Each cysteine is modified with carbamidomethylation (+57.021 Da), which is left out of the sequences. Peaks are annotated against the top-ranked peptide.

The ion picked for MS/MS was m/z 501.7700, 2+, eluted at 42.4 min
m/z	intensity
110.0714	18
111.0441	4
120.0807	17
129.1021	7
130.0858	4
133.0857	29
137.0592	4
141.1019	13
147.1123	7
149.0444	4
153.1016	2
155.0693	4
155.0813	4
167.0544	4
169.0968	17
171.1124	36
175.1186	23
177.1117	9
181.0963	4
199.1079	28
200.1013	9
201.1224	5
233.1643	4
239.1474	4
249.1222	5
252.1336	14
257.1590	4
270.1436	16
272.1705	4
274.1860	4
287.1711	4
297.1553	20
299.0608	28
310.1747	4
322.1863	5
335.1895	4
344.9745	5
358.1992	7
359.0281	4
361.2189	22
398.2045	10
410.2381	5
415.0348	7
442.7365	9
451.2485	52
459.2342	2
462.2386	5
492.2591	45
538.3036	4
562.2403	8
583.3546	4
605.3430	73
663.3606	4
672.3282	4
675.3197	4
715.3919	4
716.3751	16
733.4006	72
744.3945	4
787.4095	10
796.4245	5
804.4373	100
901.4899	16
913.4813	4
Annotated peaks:
| m/z | ion |
|---|---|
| 141.1019 | int. PA-CO |
| 169.0968 | int. PA |
| 171.1124 | a2 |
| 175.1186 | y1 |
| 181.0963 | b2-H2O |
| 199.1079 | b2 |
| 200.1013 | int. AQ |
| 252.1336 | b3-H2O |
| 257.1590 | y2-NH3 |
| 270.1436 | b3 |
| 274.1860 | y2 |
| 297.1553 | int. PAQ |
| 358.1992 | y6-H2O 2+ |
| 361.2189 | y3 |
| 398.2045 | b4 |
| 410.2381 | int. PAQL |
| 442.7365 | y8-NH3 2+ |
| 451.2485 | y8 2+ |
| 492.2591 | y4 |
| 605.3430 | y5 |
| 715.3919 | y6-H2O |
| 716.3751 | y6-NH3 |
| 733.4006 | y6 |
| 787.4095 | y7-NH3 |
| 804.4373 | y7 |
| 901.4899 | y8 |
Peptide: TPAQLMSVR, highly likely
Mods: none
Formula: C42H75N13O13S
Precursor error: -7.3 ppm
Measured neutral mass: 1001.525 Da

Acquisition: Sample origin: Homo sapiens. Which fragmentation method? HCD.